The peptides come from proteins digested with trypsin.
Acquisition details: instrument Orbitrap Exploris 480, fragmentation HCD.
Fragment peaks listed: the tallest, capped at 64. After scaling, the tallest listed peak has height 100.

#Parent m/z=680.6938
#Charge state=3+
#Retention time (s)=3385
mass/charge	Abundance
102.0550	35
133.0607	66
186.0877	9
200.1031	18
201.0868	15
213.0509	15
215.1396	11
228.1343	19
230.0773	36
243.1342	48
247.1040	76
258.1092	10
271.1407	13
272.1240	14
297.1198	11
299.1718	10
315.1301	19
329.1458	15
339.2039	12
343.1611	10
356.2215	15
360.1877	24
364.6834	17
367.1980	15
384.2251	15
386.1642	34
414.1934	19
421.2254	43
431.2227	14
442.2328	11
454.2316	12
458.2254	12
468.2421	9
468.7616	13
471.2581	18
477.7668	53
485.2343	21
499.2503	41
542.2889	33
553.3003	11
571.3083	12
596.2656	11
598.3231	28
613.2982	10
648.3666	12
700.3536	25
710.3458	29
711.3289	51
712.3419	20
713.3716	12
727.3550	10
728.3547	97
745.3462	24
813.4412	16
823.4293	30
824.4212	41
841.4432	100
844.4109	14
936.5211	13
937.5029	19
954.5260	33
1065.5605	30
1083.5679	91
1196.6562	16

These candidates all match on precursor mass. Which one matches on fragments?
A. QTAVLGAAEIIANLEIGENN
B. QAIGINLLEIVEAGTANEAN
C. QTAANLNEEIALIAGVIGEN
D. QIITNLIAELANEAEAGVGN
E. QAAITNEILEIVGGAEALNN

The answer is QAAITNEILEIVGGAEALNN, option E.

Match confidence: very strong, 99%
Ions assigned:
- 133.06: y(1)
- 247.10: y(2)
- 360.19: y(3)
- 431.22: y(4)
- 745.35: y(8)
- 844.41: y(9)
- 200.10: b(2)
- 271.14: b(3)
- 384.23: b(4)
- 728.35: b(7)
- 841.44: b(8)
- 954.53: b(9)
- 1083.57: b(10)
- 1196.66: b(11)
- 230.08: y(2)-NH3
- 343.16: y(3)-NH3
- 414.19: y(4)-NH3
- 613.30: y(6)-H2O
- 367.20: b(4)-NH3
- 468.24: b(5)-NH3
- 710.35: b(7)-H2O
- 711.33: b(7)-NH3
- 823.43: b(8)-H2O
- 824.42: b(8)-NH3
- 936.52: b(9)-H2O
- 937.50: b(9)-NH3
- 1065.56: b(10)-H2O
- 813.44: a(8)
- 186.09: internal GGA
- 201.09: internal AE
- 215.14: internal IT
- 228.13: internal LN
- 243.13: internal EI
- 258.11: internal GAE
- 272.12: internal AEA
- 299.17: internal ALN
- 315.13: internal GGAE
- 329.15: internal GAEA
- 458.23: internal ITNE
- 102.06: immonium E